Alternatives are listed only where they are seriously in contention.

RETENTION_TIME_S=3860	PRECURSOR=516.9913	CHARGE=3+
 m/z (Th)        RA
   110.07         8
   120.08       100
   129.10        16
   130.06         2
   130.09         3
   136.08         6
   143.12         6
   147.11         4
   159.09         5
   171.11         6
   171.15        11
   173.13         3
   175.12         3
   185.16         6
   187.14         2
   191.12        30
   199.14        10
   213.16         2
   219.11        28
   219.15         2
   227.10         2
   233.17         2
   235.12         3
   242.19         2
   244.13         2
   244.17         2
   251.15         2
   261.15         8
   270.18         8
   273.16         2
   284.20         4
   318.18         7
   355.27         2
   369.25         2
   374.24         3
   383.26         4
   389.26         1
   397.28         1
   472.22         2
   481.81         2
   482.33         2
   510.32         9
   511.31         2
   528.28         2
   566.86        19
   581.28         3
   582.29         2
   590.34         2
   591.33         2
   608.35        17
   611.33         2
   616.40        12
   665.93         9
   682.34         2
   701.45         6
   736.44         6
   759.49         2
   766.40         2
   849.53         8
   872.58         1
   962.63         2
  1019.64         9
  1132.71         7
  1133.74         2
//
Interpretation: FAVVLGLLKPHLNK
Confidence: confident, 99%
Modified residues: none
Intensity explained: 87%
Source protein: TELO2-interacting protein 2 (Tti2, Q8BGV4)
Protein positions: 204-217
Species: Mus musculus
Precursor neutral mass: 1547.952 Da
Order not fixed by the main ion series: P10-H11
Ions assigned: 110.07 = imm H | 120.08 = imm F | 129.10 = y1-H2O | 130.09 = y1-NH3 | 143.12 = internal AV-CO | 147.11 = y1 | 171.11 = internal AV | 171.15 = internal VV-CO | 185.16 = internal VL-CO | 191.12 = a2 | 199.14 = internal VV | 213.16 = internal VL | 219.11 = b2 | 235.12 = internal PH | 242.19 = internal LK | 244.13 = y2-NH3 | 251.15 = internal HL | 261.15 = y2 | 270.18 = internal AVV | 284.20 = internal LGL | 318.18 = b3 | 355.27 = internal LLK | 369.25 = internal VVLG | 374.24 = y3 | 383.26 = internal AVVL | 397.28 = internal LGLL | 481.81 = y8^2+ | 510.32 = y9^2+ | 566.86 = y10^2+ | 591.33 = y5-NH3 | 608.35 = y5 | 616.40 = y11^2+ | 665.93 = y12^2+ | 701.45 = y13^2+ | 736.44 = y6 | 849.53 = y7 | 1019.64 = y9 | 1132.71 = y10

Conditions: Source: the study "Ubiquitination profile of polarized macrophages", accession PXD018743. Sample: Mus musculus. Peptides were produced with trypsin as the protease. Fragment spectra were generated by HCD and measured on Q Exactive.